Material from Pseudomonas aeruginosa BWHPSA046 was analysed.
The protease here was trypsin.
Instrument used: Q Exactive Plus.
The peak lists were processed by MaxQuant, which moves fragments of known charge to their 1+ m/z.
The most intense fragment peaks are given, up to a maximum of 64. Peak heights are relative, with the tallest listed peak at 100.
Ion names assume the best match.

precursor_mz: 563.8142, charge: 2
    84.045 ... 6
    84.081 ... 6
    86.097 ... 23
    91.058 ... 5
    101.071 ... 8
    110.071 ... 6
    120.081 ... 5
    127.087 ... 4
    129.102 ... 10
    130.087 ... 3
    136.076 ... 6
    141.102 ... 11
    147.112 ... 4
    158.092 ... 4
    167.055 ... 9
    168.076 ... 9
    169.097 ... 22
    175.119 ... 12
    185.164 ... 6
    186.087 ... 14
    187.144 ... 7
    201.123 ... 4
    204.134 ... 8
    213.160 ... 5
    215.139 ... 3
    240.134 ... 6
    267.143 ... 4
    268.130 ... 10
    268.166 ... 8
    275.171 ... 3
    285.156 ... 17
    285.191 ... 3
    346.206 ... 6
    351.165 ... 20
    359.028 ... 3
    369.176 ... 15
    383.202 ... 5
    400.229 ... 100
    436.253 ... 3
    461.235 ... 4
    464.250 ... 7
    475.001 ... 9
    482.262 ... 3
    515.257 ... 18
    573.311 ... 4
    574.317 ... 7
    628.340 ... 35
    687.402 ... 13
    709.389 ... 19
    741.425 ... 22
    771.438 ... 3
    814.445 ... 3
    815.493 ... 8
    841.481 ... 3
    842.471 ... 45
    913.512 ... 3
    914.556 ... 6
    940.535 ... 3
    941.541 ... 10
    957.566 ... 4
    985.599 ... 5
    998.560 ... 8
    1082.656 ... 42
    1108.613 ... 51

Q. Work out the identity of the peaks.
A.
m/z 84.045: imm(Q-NH3)
m/z 86.097: imm(L/I)
m/z 101.071: a1
m/z 158.092: a2
m/z 168.076: b2-H2O
m/z 175.119: y1
m/z 186.087: b2
m/z 187.144: int TL-CO
m/z 201.123: int VT
m/z 215.139: int TL
m/z 267.143: b3-H2O
m/z 268.130: b3-NH3
m/z 285.156: b3
m/z 369.176: b4-NH3
m/z 383.202: y3-NH3
m/z 400.229: y3
m/z 482.262: b5-NH3
m/z 515.257: y4
m/z 628.340: y5
m/z 709.389: b7-H2O
m/z 741.425: y6
m/z 842.471: y7
m/z 941.541: y8
m/z 998.560: y9

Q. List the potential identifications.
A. QGVTLLDPQR (prob. 99%)